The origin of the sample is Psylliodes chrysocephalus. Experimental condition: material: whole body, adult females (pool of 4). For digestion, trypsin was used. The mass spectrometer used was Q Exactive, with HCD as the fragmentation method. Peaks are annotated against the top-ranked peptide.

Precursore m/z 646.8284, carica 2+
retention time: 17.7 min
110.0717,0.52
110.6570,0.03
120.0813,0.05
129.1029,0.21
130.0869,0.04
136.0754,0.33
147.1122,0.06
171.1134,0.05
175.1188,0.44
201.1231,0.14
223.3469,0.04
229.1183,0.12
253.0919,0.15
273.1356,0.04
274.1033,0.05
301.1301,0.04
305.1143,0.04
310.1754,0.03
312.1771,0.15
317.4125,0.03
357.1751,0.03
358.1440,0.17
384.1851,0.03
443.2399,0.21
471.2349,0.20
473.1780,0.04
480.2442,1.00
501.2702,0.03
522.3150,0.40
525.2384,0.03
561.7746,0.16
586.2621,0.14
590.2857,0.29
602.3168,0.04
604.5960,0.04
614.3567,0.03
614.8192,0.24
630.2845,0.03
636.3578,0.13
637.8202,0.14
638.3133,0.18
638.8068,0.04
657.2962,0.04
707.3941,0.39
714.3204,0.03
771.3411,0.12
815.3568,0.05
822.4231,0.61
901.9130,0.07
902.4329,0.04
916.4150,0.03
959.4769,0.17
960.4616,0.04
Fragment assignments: 175.1188 is y1 | 312.1771 is y2 | 522.3150 is y4 | 636.3578 is y5 | 707.3941 is y6 | 822.4231 is y7 | 959.4769 is y8 | 480.2442 is y8 2+ | 561.7746 is y9 2+ | 590.2857 is y10 2+ | 171.1134 is b2 | 471.2349 is b4 | 586.2621 is b5 | 657.2962 is b6 | 771.3411 is b7 | 443.2399 is a4 | 637.8202 is parent-H2O 2+ | 638.3133 is parent-NH3 2+ | 253.0919 is int HD | 273.1356 is int YH-CO | 301.1301 is int YH | 473.1780 is int GYHD | 110.0717 is H immonium | 136.0754 is Y immonium
Potential peptides:
1) LGYHDANPIHR (confident)
Modifications: none | Molecular formula: C57H85N19O16 | Monoisotopic mass: 1291.6422 Da | Matched intensity: 76% | Backbone bonds with an ion: 9 of 10 | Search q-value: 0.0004